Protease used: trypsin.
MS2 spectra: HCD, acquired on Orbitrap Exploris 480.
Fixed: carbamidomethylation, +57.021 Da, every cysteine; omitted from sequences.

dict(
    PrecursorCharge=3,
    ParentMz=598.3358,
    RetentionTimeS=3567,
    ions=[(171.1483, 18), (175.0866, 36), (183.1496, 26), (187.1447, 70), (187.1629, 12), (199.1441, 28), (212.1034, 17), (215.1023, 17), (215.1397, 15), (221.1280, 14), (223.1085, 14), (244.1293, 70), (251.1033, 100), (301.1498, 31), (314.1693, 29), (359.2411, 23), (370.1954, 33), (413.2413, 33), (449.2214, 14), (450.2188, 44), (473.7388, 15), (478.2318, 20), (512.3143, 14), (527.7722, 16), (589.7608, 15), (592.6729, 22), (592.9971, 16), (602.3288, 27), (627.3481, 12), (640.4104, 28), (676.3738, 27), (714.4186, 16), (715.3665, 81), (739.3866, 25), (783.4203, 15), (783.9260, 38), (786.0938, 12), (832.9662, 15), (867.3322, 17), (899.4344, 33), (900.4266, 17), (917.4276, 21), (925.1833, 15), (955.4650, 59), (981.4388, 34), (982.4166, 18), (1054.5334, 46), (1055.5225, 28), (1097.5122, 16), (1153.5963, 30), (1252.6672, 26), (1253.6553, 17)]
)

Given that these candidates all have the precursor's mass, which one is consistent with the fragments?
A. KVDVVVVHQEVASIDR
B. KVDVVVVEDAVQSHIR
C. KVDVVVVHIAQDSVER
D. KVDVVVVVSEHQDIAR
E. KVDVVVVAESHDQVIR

D
b and y ions matched to peaks: 8 for A, 8 for B, 8 for C, 14 for D and 8 for E.

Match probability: 0.99
Matched peaks: 359.24 y3, 602.33 y5, 739.39 y6, 370.20 y6^2, 955.47 y8, 478.23 y8^2, 1054.53 y9, 527.77 y9^2, 1153.60 y10, 1252.67 y11, 676.37 y12^2, 783.42 y14^2, 832.97 y15^2, 640.41 b6, 413.24 int VDVV